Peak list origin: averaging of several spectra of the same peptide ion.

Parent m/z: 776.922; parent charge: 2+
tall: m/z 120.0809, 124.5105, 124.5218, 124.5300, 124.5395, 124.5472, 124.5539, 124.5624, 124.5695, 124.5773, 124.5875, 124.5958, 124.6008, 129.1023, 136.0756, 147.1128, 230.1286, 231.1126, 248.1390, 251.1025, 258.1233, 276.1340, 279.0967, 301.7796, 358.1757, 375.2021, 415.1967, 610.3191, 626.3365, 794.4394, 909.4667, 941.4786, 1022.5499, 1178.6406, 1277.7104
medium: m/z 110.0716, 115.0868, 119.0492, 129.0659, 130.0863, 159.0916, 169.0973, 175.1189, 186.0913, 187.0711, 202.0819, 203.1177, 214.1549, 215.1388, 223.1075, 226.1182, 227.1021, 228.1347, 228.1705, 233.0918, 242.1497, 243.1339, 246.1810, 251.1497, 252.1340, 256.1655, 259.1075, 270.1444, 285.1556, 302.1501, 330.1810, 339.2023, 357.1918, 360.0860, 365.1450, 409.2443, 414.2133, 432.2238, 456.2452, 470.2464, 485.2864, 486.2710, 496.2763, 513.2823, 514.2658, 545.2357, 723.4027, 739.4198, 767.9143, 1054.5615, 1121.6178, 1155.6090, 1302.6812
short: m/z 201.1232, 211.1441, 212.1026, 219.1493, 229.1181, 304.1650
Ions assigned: imm F = 120.0809 | y1-H2O+ = 129.1023 | y1-NH3+ = 130.0863 | imm Y = 136.0756 | y1+ = 147.1128 | int DA = 187.0711 | int ID-CO = 201.1232 | int NS = 202.0819 | int SY-CO = 223.1075 | int IN = 228.1347 | y2-H2O+ = 228.1705 | int ID = 229.1181 | int SY-H2O = 233.0918 | y2+ = 246.1810 | a2+ = 248.1390 | int SY = 251.1025 | int VGV = 256.1655 | b2-H2O+ = 258.1233 | b2-NH3+ = 259.1075 | b2+ = 276.1340 | int FVG = 304.1650 | b3-H2O+ = 357.1918 | b3-NH3+ = 358.1757 | int NSY = 365.1450 | b3+ = 375.2021 | y3+ = 409.2443 | b4-H2O+ = 414.2133 | b4-NH3+ = 415.1967 | b4+ = 432.2238 | y4+ = 496.2763 | b5-H2O+ = 513.2823 | b5-NH3+ = 514.2658 | y5+ = 610.3191 | y6+ = 723.4027 | parent-H2O++ = 767.9143 | y7+ = 794.4394 | y8+ = 909.4667 | y9+ = 1022.5499 | y10+ = 1121.6178 | y11+ = 1178.6406 | y12+ = 1277.7104
Best candidate: QFVGVIDAINSYVK [secure, 99%]
PTMs: none
Molecular formula: C72H113N17O21
Share of listed intensity explained: 53%
Protein: Protein TraS (traS, P09129)
Protein positions: 152-165
Protein's organism: Escherichia coli
Order not fixed by the main ion series: Q1-F2

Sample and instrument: The sample under study is from Escherichia coli. Fragmentation used: HCD.